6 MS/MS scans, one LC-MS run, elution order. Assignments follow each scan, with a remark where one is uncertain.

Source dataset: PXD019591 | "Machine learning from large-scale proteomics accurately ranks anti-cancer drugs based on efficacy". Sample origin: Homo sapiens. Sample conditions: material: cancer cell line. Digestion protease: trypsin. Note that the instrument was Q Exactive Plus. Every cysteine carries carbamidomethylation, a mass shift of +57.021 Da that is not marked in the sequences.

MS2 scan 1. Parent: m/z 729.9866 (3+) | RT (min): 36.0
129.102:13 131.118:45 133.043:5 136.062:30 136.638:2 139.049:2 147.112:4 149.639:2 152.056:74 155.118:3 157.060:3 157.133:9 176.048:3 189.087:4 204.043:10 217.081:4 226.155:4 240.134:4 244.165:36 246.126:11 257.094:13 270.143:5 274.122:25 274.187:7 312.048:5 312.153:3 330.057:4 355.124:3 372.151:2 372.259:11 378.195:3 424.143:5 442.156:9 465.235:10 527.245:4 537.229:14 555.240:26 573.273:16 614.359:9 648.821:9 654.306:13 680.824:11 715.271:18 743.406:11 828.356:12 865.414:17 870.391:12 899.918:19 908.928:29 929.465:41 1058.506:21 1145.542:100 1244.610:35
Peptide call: LCSSS[Phospho]DTLVSEGEENQKPK
Confidence: 0.45
Could also be: LCSS[Phospho]SDTLVSEGEENQKPK (confidence 0.45); LCS[Phospho]SSDTLVSEGEENQKPK (confidence 0.05)
The fragments leave the site open.
Explained peaks, taking the likeliest candidate:
| m/z | ion |
|---|---|
| 129.102 | y1-H2O |
| 133.043 | imm(C(cam)) |
| 147.112 | y1 |
| 189.087 | internal DT-CO |
| 217.081 | internal DT |
| 226.155 | y2-H2O |
| 244.165 | y2 |
| 246.126 | a2 |
| 274.122 | b2 |
| 372.151 | internal ENQ |
| 372.259 | y3 |
| 465.235 | y8²⁺ |
| 573.273 | y10²⁺ |
| 614.359 | y5 |
| 743.406 | y6 |
| 865.414 | y16-H3PO4²⁺ |
| 908.928 | y17-H3PO4²⁺ |
| 929.465 | y8 |
| 1058.506 | y9 |
| 1145.542 | y10 |
| 1244.610 | y11 |

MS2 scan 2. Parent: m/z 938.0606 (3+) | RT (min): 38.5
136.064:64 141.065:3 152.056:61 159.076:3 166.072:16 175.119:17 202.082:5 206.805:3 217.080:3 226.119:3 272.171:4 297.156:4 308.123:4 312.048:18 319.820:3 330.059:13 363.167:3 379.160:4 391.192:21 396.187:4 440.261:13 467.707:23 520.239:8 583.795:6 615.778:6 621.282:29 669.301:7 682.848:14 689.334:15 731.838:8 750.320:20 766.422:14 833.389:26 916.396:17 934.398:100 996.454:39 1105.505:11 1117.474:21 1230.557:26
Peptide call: RGPNYTSGYGTNSELS[Phospho]NPSETESER
Confidence: 0.85
Calculated mass: 2811.1621 Da
Explained peaks:
| m/z | ion |
|---|---|
| 141.065 | internal GT-H2O |
| 159.076 | internal GT |
| 175.119 | y1 |
| 202.082 | internal NS |
| 217.080 | internal SE |
| 308.123 | internal SGY |
| 379.160 | internal NYT |
| 391.192 | y3 |
| 467.707 | y8²⁺ |
| 520.239 | y4 |
| 615.778 | y11-H3PO4²⁺ |
| 621.282 | y5 |
| 669.301 | b13-H2O²⁺ |
| 689.334 | b6 |
| 750.320 | y6 |
| 833.389 | b8 |
| 916.396 | y8-H2O |
| 996.454 | b9 |
| 1117.474 | y10-H3PO4 |
| 1230.557 | y11-H3PO4 |

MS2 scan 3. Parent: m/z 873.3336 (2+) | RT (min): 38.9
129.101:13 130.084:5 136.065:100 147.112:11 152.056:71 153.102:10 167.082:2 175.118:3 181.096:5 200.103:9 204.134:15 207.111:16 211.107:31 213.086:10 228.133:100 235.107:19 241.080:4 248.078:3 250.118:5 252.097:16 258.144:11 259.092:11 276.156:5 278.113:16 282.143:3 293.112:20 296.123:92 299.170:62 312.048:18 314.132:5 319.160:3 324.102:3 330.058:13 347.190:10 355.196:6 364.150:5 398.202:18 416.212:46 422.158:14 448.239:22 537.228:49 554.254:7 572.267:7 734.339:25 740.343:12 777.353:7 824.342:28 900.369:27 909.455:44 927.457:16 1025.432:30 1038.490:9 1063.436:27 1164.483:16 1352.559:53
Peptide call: T[Phospho]PDTSTYCYETAEK
Confidence: 0.98
Calculated mass: 1744.6539 Da | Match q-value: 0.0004
Explained peaks:
| m/z | ion |
|---|---|
| 129.101 | y1-H2O |
| 130.084 | y1-NH3 |
| 147.112 | y1 |
| 181.096 | b2-H3PO4 |
| 258.144 | y2-H2O |
| 276.156 | y2 |
| 296.123 | b3-H3PO4 |
| 314.132 | internal PDT |
| 347.190 | y3 |
| 448.239 | y4 |
| 740.343 | y6 |
| 824.342 | precursor-H3PO4²⁺ |
| 900.369 | y7 |
| 1063.436 | y8 |
| 1164.483 | y9 |
| 1352.559 | y11 |

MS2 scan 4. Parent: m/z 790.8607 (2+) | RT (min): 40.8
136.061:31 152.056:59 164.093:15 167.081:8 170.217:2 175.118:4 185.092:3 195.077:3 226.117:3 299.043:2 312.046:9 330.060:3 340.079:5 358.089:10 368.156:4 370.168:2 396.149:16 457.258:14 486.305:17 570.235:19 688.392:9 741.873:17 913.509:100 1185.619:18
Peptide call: MS[Phospho]PSGGAPQTTPTLR
Confidence: 0.90
Calculated mass: 1579.7066 Da | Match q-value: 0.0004
Explained peaks:
| m/z | ion |
|---|---|
| 167.081 | internal PS-H2O |
| 175.118 | y1 |
| 185.092 | internal PS |
| 226.117 | internal PQ |
| 299.043 | b2 |
| 370.168 | internal PSGGA |
| 457.258 | y8²⁺ |
| 486.305 | y4 |
| 570.235 | b7-H3PO4 |
| 688.392 | y6 |
| 741.873 | precursor-H3PO4²⁺ |
| 913.509 | y8 |
| 1185.619 | y12 |

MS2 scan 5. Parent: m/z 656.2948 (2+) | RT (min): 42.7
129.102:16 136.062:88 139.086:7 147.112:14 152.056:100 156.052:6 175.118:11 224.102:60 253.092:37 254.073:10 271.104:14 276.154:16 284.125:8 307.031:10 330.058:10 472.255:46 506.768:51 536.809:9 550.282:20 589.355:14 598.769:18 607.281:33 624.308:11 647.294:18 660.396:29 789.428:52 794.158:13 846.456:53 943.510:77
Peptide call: NSS[Phospho]PGEASLLEK
Confidence: 0.90
Could also be: NS[Phospho]SPGEASLLEK (confidence 0.05)
The fragments leave the site open.
Calculated mass: 1310.5755 Da
Explained peaks, taking the likeliest candidate:
| m/z | ion |
|---|---|
| 129.102 | y1-H2O |
| 147.112 | y1 |
| 271.104 | b3-H3PO4 |
| 276.154 | y2 |
| 284.125 | internal PGE |
| 472.255 | y9²⁺ |
| 506.768 | y10-H3PO4²⁺ |
| 550.282 | y11-H3PO4²⁺ |
| 589.355 | y5 |
| 647.294 | precursor-H2O²⁺ |
| 660.396 | y6 |
| 789.428 | y7 |
| 846.456 | y8 |
| 943.510 | y9 |

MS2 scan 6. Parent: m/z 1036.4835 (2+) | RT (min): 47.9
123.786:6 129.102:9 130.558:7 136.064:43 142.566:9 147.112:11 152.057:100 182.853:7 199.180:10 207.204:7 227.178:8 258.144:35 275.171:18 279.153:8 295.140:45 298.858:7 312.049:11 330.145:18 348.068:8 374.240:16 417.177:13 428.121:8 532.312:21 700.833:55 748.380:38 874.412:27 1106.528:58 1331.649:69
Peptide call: LLSPYS[Phospho]PQTQETDSAVQK
Confidence: 0.70
Could also be: LLS[Phospho]PYSPQTQETDSAVQK (confidence 0.25)
The fragments leave the site open.
Explained peaks, taking the likeliest candidate:
| m/z | ion |
|---|---|
| 129.102 | y1-H2O |
| 147.112 | y1 |
| 199.180 | a2 |
| 227.178 | b2 |
| 258.144 | y2-NH3 |
| 275.171 | y2 |
| 374.240 | y3 |
| 428.121 | internal PYS[Phospho] |
| 532.312 | y5 |
| 700.833 | y13-H3PO4²⁺ |
| 748.380 | y7 |
| 874.412 | y16-H3PO4²⁺ |
| 1106.528 | y10 |
| 1331.649 | y12 |